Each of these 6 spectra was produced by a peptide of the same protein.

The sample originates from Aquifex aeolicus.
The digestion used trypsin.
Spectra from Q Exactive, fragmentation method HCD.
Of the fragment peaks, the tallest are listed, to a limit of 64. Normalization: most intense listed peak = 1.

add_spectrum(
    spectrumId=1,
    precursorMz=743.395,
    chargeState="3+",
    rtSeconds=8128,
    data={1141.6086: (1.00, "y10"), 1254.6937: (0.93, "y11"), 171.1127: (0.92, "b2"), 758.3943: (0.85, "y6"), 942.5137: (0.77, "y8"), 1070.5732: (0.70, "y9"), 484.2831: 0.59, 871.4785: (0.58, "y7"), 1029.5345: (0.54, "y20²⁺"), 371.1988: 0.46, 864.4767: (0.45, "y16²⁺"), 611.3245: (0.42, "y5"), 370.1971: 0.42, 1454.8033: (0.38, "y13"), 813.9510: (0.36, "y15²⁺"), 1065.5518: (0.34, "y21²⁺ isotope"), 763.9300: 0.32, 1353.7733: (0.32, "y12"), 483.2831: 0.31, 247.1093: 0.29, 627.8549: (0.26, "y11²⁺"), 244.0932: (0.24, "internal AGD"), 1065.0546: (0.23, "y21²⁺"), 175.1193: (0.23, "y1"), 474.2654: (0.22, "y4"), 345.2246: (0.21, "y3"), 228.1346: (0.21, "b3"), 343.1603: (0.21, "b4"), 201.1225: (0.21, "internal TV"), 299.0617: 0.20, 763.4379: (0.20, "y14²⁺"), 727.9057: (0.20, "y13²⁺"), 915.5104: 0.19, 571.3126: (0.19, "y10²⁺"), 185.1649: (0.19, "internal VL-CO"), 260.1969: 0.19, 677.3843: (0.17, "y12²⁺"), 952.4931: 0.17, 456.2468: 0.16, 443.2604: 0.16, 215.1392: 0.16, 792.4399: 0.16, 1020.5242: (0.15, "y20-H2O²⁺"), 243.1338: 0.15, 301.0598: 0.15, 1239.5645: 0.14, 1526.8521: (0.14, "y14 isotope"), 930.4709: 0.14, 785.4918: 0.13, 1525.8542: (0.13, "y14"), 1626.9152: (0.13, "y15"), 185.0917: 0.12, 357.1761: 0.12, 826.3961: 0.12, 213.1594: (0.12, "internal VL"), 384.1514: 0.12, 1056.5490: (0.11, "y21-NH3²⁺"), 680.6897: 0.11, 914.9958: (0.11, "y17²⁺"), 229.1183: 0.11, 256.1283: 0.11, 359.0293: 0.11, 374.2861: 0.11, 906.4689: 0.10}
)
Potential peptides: {"VAGDGTTTATVLAQAIFHEGLR": 0.99}

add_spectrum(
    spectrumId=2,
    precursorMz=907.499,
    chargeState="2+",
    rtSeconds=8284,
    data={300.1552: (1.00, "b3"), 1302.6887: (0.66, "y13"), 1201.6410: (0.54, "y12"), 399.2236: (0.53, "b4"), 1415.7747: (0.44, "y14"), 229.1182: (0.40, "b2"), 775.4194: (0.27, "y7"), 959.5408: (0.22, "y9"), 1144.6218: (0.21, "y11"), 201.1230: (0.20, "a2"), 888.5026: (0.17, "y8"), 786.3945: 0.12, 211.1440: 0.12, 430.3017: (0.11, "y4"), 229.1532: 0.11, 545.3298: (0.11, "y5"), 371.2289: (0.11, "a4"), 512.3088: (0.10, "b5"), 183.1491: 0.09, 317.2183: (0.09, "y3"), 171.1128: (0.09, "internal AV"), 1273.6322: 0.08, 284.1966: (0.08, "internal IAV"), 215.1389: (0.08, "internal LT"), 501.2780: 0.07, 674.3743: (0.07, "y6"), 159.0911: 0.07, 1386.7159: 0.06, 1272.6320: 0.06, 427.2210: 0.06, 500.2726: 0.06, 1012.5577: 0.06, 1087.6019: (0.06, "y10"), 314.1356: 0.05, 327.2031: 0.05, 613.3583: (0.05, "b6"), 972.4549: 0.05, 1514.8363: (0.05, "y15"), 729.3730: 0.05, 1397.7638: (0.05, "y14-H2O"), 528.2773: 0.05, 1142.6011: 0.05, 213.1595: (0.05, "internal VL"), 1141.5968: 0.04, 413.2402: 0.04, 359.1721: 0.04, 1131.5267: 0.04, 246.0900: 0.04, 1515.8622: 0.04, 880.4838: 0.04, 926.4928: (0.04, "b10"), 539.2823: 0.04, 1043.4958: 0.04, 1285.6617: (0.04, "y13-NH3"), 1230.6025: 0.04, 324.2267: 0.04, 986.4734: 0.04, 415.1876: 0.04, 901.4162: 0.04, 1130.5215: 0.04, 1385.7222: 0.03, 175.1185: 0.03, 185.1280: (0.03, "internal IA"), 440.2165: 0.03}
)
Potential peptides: {"DIAVLTGGQAITEDLGIK": 0.99}

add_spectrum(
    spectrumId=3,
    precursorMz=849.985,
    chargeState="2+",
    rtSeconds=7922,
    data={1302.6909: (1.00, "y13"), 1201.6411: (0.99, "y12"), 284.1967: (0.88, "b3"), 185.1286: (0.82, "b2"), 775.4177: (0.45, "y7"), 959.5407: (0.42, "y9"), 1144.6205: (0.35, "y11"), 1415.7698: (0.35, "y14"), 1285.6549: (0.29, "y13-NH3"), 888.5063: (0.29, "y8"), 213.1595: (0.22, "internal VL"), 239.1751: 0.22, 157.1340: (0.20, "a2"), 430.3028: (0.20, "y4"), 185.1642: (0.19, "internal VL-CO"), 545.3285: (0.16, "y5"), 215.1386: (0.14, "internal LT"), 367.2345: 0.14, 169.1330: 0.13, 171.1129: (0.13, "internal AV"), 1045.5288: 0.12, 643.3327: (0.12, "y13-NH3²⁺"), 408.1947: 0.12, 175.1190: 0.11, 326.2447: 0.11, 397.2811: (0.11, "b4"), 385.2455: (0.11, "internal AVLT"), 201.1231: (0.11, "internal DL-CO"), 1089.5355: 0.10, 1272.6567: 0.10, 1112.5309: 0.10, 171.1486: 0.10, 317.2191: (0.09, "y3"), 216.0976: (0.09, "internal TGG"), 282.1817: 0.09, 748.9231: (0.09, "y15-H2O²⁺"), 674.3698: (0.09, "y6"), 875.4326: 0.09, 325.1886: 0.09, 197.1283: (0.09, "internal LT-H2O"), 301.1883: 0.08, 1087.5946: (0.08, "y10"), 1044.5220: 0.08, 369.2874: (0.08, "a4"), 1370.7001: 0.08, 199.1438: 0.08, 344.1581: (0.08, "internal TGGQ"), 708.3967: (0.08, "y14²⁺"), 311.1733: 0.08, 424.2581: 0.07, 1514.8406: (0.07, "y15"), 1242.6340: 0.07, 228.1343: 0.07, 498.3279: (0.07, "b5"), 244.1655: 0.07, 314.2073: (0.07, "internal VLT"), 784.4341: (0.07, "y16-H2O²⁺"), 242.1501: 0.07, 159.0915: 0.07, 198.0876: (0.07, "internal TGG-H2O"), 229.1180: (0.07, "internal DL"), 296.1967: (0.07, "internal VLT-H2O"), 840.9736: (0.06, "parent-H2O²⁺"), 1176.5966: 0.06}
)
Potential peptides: {"IAVLTGGQAITEDLGIK": 0.99}

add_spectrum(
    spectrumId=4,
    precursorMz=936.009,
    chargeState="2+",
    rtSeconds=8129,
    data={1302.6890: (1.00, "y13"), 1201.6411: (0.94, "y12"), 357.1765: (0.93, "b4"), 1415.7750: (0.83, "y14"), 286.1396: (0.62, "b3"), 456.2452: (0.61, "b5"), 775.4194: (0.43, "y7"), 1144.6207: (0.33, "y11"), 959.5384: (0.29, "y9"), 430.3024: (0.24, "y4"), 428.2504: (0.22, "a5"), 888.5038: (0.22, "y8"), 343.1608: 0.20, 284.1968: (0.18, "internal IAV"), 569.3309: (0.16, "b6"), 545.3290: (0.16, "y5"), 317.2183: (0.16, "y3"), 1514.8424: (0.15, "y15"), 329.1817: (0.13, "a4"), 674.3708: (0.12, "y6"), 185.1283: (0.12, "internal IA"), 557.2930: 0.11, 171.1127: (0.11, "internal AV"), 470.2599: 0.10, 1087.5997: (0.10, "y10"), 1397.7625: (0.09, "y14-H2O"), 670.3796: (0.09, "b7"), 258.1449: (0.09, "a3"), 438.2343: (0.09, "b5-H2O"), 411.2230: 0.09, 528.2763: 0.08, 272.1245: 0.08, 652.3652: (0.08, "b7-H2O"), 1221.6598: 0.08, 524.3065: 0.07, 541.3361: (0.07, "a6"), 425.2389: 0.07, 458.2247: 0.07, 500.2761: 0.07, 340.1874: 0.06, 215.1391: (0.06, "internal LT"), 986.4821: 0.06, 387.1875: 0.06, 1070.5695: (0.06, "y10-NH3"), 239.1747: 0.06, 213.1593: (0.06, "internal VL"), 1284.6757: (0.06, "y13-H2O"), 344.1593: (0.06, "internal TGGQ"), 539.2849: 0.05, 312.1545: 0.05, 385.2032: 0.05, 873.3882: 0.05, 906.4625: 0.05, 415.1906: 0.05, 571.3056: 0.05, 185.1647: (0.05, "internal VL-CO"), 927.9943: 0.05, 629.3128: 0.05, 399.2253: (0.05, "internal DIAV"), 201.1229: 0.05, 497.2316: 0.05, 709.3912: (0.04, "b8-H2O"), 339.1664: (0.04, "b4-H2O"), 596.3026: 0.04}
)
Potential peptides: {"GDIAVLTGGQAITEDLGIK": 0.99}

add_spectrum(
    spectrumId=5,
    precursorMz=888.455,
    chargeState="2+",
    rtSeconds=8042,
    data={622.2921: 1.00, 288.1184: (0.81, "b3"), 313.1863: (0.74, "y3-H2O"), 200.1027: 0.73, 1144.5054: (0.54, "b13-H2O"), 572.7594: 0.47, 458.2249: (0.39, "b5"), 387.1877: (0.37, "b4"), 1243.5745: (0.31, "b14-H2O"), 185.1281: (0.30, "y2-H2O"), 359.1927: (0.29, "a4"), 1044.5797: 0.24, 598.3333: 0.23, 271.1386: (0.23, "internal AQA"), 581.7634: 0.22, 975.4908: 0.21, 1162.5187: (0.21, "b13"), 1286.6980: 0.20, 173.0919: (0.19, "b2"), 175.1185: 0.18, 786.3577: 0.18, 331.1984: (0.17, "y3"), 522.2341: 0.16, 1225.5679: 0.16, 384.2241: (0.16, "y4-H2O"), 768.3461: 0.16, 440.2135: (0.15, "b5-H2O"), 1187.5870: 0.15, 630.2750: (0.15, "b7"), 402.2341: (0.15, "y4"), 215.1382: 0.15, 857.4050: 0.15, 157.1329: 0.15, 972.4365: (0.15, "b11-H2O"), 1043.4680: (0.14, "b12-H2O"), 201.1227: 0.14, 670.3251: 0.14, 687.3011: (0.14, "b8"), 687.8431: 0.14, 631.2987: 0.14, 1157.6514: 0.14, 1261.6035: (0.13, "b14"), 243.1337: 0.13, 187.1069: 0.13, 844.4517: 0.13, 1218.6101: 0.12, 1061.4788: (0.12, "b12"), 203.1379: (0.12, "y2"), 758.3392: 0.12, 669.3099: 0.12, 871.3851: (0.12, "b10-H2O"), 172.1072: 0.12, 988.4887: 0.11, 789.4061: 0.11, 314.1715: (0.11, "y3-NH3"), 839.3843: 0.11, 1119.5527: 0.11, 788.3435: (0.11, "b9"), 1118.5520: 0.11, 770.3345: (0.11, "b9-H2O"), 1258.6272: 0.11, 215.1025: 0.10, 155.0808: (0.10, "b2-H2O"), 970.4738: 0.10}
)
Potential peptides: {"TADVAGDGTTTATVLAQAI": 0.99}

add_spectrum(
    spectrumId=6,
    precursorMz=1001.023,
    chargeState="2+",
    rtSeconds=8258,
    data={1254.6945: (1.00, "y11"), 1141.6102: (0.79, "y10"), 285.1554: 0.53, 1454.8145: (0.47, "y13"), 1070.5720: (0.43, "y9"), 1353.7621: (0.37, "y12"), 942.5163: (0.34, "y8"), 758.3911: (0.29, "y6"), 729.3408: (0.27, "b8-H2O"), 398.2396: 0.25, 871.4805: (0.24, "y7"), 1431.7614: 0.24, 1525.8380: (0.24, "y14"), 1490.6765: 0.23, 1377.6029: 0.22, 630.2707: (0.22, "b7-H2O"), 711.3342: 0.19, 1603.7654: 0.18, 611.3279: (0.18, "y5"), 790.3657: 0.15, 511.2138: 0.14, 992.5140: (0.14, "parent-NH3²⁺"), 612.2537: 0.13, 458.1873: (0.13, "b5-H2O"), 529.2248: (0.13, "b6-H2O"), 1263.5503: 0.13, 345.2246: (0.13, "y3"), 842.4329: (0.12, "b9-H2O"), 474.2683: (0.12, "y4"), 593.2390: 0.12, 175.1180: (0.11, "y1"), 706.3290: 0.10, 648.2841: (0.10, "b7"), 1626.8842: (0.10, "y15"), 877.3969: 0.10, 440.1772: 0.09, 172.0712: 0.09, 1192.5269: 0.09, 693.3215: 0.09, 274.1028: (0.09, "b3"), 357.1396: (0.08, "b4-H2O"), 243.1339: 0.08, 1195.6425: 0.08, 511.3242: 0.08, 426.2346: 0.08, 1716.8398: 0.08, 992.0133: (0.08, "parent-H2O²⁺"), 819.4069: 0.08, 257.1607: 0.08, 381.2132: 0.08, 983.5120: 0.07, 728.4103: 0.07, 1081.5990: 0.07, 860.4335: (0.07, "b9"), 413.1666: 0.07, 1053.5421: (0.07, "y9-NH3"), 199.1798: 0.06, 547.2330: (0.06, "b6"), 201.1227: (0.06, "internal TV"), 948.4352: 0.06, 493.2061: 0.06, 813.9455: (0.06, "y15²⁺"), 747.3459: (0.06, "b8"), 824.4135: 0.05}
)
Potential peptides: {"DGTTTATVLAQAIFHEGLR": 0.99}

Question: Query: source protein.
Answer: Chaperonin GroEL (groEL, O67943).

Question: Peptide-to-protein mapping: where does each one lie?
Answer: TADVAGDGTTTATVLAQAI (81-99), VAGDGTTTATVLAQAIFHEGLR (84-105), DGTTTATVLAQAIFHEGLR (87-105), GDIAVLTGGQAITEDLGIK (290-308), DIAVLTGGQAITEDLGIK (291-308), IAVLTGGQAITEDLGIK (292-308).

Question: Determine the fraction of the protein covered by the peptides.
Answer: 8%, that is 44 of 545 residues.